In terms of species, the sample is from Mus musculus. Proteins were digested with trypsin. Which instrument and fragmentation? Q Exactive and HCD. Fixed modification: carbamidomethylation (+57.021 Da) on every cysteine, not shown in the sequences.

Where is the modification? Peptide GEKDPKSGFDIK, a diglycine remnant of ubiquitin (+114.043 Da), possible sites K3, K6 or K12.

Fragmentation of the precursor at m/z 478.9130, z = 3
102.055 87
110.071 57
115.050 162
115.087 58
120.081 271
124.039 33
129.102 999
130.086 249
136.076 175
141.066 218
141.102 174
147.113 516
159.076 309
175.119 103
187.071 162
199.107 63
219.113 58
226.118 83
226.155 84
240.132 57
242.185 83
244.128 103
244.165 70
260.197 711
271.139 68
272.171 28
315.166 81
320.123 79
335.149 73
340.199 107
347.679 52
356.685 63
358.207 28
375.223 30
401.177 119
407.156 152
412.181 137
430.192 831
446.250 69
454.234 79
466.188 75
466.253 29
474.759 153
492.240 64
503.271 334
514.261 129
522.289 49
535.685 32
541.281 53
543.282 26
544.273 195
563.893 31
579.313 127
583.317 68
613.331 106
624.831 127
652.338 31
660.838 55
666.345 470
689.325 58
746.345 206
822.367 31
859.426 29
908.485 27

The site that agrees with b3 at 315.166, b4 at 430.192 and y8++ at 503.271 is K6 and not K3. The signal assigned to y1 at 147.113, y2 at 260.197 and y6 at 666.345 is compatible with K6 and not with K12. GEKDPK(gg)SGFDIK, with K6 as the site.

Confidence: 0.99
Assigned peaks: 129.102 = y1-H2O; 430.192 = b4; 260.197 = y2; 147.113 = y1; 666.345 = y6; 503.271 = y8++; 159.076 = a2; 120.081 = imm(F); 130.086 = y1-NH3; 746.345 = internal PK(gg)SGFD; 187.071 = b2; 407.156 = internal SGFD; 412.181 = b4-H2O; 624.831 = y10++; 579.313 = y5; 340.199 = internal PK(gg); 244.128 = internal KD; 102.055 = imm(E); 242.185 = y2-H2O; 315.166 = b3; 320.123 = internal GFD; 583.317 = internal KDPK(gg); 522.289 = y4; 375.223 = y3; 908.485 = y7